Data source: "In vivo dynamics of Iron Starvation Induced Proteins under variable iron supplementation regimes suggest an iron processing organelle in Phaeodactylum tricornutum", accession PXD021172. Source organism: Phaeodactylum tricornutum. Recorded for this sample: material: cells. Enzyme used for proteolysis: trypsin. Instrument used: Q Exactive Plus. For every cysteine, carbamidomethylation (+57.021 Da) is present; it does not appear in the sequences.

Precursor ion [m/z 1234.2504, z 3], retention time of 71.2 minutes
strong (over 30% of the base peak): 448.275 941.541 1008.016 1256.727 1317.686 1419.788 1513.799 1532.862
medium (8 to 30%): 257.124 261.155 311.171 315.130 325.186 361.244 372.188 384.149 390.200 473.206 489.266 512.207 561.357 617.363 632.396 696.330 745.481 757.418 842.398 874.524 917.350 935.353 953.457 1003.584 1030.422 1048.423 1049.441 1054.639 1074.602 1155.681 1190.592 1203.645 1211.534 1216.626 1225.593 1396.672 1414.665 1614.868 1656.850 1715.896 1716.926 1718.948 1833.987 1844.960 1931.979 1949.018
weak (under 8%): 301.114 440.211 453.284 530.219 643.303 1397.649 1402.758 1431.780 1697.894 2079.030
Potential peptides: unknown
Neutral mass: 3699.729 Da